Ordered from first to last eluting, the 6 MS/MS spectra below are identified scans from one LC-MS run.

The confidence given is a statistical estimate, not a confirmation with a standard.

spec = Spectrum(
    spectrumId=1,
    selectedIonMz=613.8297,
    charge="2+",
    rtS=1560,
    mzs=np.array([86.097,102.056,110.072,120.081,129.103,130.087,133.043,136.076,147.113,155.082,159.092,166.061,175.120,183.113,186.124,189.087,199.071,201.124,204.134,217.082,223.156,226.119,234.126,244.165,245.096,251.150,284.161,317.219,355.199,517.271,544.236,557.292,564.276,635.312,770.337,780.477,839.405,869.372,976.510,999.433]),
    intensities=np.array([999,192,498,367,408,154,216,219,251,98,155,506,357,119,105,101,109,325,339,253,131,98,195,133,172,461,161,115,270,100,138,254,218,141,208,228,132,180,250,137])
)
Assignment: IHGTVWSEIGK (0.99)
Molecular formula: C56H87N15O16
Explained intensity: 45%
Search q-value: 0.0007
Source protein: Cytochrome P450 20A1 (Cyp20a1, Q8BKE6)
Measured neutral mass: 1225.645 Da
Ion assignments:
- 147.113: y1
- 204.134: y2
- 317.219: y3
- 976.510: y9
- 557.292: y10 2+
- 251.150: b2
- 129.103: y1-H2O
- 130.087: y1-NH3
- 186.124: y2-H2O
- 223.156: a2
- 86.097: L/I immonium
- 102.056: E immonium
- 110.072: H immonium
- 159.092: W immonium

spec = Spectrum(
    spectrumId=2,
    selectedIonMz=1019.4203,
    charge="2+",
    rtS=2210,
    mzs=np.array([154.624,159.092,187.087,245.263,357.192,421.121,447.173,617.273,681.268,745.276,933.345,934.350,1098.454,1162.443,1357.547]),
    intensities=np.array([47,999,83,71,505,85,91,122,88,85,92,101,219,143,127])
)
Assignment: GLWMEC(cam)VTQSTGM(ox)M(ox)SC(cam)K (0.90)
Molecular formula: C81H132N22O29S5
Explained intensity: 90%
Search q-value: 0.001
Source protein: Claudin-7 (Cldn7, Q9Z261)
Measured neutral mass: 2036.826 Da
Ion assignments:
- 745.276: y6
- 933.345: y8
- 1162.443: y10
- 934.350: y15 2+
- 357.192: b3
- 617.273: b5
- 681.268: y6-CH4SO
- 1098.454: y10-CH4SO
- 1357.547: y12-CH4SO
- 421.121: int(MEC(cam))
- 159.092: W immonium

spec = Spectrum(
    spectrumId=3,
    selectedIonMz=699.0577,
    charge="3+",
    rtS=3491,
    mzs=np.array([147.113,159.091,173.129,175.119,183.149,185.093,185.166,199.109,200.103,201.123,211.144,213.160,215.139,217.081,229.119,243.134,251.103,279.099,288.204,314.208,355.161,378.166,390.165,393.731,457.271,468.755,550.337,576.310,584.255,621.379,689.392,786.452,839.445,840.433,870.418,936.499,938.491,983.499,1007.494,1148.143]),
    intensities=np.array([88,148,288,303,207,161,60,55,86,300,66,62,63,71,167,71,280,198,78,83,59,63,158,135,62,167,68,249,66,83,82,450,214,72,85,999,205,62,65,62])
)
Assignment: KKDVLLTDFVPSMAVYIR (0.90)
Molecular formula: C97H159N23O26S
Explained intensity: 32%
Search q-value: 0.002
Source protein: Dehydrogenase/reductase SDR family member 7B (Dhrs7b, Q99J47)
Measured neutral mass: 2094.151 Da
Ion assignments:
- 175.119: y1
- 288.204: y2
- 550.337: y4
- 621.379: y5
- 839.445: y7
- 936.499: y8
- 468.755: y8 2+
- 457.271: b8 2+

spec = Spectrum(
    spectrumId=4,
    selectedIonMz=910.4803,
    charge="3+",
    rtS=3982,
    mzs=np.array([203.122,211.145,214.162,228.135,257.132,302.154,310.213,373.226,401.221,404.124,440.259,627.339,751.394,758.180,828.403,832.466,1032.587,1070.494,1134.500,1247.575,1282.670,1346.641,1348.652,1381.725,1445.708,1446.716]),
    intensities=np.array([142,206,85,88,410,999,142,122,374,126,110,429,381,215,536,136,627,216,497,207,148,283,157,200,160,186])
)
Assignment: GLMVITGSESPIVVVLSGSM(ox)EPAFHR (0.90)
Molecular formula: C120H197N31O37S2
Explained intensity: 62%
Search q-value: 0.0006
Source protein: Signal peptidase complex catalytic subunit SEC11A (Sec11a, Q9R0P6)
Measured neutral mass: 2728.419 Da
Ion assignments:
- 627.339: y5
- 1134.500: y10
- 1247.575: y11
- 1346.641: y12
- 1445.708: y13
- 302.154: b3
- 401.221: b4
- 257.132: y4-NH3 2+
- 1070.494: y10-CH4SO
- 1381.725: y13-CH4SO
- 373.226: a4
- 211.145: int(PI)
- 310.213: int(PIV)
- 1446.716: y13 iso1

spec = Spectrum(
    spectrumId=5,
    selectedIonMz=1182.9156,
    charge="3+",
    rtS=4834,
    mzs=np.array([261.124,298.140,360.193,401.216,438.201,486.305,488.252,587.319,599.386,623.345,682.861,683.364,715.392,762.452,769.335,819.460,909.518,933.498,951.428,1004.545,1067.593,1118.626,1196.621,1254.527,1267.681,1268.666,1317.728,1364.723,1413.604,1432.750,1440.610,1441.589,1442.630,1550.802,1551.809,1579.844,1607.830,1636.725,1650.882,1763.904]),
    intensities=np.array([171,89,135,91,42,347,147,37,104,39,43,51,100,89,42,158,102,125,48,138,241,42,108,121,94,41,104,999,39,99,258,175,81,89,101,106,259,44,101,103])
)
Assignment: KPWMTFC(cam)SSEWPVFGVGWPAEGTFYLPTIR (0.99)
Molecular formula: C170H236N38O42S2
Explained intensity: 65%
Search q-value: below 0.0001
Source protein: LOC72520 protein (LOC72520, Q811J2)
Measured neutral mass: 3545.725 Da
Ion assignments:
- 486.305: y4
- 599.386: y5
- 762.452: y6
- 909.518: y7
- 1067.593: y9
- 1196.621: y10
- 1267.681: y11
- 1364.723: y12
- 682.861: y12 2+
- 1550.802: y13
- 1607.830: y14
- 1763.904: y16
- 951.428: b7
- 1254.527: b10
- 1440.610: b11
- 769.335: b12 2+
- 1636.725: b13
- 298.140: int(PAE)
- 401.216: int(PVFG)
- 683.364: y12 2+ iso1
- 1551.809: y13 iso1

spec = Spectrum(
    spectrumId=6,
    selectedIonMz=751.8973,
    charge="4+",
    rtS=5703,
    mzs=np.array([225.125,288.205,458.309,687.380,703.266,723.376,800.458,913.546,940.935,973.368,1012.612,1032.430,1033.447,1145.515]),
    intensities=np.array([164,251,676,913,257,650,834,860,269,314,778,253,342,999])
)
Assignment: FSDSHELSELVYSASNLLVLLNDGILR (0.90)
Molecular formula: C134H214N34O44
Explained intensity: 77%
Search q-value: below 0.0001
Source protein: Peroxisomal membrane protein PEX16 (Pex16, Q91XC9)
Measured neutral mass: 3003.560 Da
Ion assignments:
- 288.205: y2
- 458.309: y4
- 687.380: y6
- 800.458: y7
- 913.546: y8
- 1012.612: y9
- 703.266: b6
- 1032.430: b9
- 1145.515: b10

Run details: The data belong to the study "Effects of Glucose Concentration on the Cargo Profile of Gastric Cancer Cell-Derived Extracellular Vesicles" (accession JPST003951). The material is from Mus musculus. EVs isolated from conditioned media of GAN-KP cells; proteins analysed by LC-MS/MS on a Q Exactive and searched against SwissProt Mus musculus. enzyme=trypsin. For these measurements the instrument was Q Exactive.